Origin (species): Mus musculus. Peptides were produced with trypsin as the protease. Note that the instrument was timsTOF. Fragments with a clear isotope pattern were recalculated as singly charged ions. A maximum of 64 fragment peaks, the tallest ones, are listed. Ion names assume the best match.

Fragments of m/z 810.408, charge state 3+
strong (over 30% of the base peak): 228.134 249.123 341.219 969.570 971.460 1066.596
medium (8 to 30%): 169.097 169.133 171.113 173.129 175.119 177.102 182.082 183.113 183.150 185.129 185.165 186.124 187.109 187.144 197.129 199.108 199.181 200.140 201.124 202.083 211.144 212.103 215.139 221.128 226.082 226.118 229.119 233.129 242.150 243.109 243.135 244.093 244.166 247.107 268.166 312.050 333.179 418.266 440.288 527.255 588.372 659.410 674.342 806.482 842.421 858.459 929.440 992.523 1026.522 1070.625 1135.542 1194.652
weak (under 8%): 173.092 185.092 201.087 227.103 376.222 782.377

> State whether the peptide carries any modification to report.
Yes (carbamidomethylation on the N-terminus and carbamidomethylation on C7).

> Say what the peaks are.
171.113  b(1)
200.140  a(2)
201.124  y(4)-NH3++
226.118  internal GAP
228.134  b(2)
242.150  internal AGI
341.219  b(3)
418.266  y(4)
440.288  b(4)
588.372  y(6)
659.410  y(7)
806.482  y(8)
842.421  b(8)
929.440  y(17)-H2O++
971.460  b(9)
1066.596  y(10)
1194.652  y(12)

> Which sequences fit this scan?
{"(cam)-IGIVGGC(cam)QEYTGAPYFAGISALK": 0.90}

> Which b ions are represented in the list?
b1, b2, b3, b4, b8 and b9.

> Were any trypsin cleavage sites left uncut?
None.